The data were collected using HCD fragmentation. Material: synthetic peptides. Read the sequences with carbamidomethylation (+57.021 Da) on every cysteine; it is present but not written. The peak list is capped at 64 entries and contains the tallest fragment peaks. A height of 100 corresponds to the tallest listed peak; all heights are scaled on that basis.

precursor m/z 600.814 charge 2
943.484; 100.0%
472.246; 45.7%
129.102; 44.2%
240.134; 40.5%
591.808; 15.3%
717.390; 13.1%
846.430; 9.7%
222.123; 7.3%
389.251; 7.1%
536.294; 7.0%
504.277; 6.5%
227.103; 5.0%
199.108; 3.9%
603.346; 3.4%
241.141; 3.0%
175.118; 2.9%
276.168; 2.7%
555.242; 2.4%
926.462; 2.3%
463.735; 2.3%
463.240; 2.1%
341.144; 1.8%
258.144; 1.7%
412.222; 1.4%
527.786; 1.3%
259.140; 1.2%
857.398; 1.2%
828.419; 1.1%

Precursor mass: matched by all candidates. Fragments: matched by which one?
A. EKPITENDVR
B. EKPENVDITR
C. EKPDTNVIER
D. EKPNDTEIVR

Answer: B
Matched b and y ions per candidate: 6 for A, 12 for B, 6 for C and 6 for D.

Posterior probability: 0.99
Ions assigned: 943.48 = y8, 472.25 = y8²⁺, 240.13 = b2-H2O, 591.81 = precursor-H2O²⁺, 717.39 = y6, 846.43 = y7, 389.25 = y3, 536.29 = y9²⁺, 504.28 = y4, 227.10 = internal PE, 199.11 = internal PE-CO, 603.35 = y5, 175.12 = y1, 276.17 = y2, 555.24 = internal PENVD, 926.46 = y8-NH3, 463.74 = y8-NH3²⁺, 463.24 = b8²⁺, 341.14 = internal PEN, 258.14 = b2, 527.79 = y9-NH3²⁺, 259.14 = y2-NH3, 828.42 = y7-H2O